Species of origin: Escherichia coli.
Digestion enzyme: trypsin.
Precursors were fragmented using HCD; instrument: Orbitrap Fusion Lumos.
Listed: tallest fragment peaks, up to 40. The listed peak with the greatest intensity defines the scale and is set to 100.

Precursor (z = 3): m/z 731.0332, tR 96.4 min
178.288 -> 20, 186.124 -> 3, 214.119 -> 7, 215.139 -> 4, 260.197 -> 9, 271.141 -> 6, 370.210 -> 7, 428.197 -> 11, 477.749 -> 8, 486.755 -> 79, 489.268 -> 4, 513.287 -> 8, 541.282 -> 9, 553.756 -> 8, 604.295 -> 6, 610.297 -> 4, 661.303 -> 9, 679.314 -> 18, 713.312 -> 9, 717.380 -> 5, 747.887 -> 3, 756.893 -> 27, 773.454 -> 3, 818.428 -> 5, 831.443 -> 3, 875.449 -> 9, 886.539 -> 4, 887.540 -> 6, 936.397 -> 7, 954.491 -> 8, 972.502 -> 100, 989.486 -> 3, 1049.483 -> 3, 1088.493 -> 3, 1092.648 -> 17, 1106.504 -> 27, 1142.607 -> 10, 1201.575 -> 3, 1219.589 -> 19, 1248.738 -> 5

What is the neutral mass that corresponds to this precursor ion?
Subtract 1.00728 from the m/z and multiply the result by 3: 2190.078 Da.

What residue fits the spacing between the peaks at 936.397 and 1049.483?
Gap 113.086: leucine or isoleucine (L/I), residue mass 113.084.

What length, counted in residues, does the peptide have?
It has 20 residues.

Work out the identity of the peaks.
260.197 y2+ | 489.268 y4+ | 604.295 y5+ | 717.380 y6+ | 818.428 y7+ | 875.449 y8+ | 972.502 y9+ | 486.755 y9++ | 1142.607 y11+ | 756.893 y14++ | 215.139 b2+ | 679.314 b6+ | 936.397 b8+ | 1049.483 b9+ | 1106.504 b10+ | 1219.589 b11+ | 954.491 y9-H2O+ | 477.749 y9-H2O++ | 747.887 y14-H2O++ | 661.303 b6-H2O+ | 1088.493 b10-H2O+ | 1201.575 b11-H2O+ | 428.197 int(PC[+57.0215]IG) | 541.282 int(PC[+57.0215]IGL)

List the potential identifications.
LTEMGFPC[+57.0215]IGLPGTIDNDIK
Match probability: 0.99
Also possible: none

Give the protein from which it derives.
ATP-dependent 6-phosphofructokinase isozyme 1 (pfkA, P0A797), residues 113 to 132.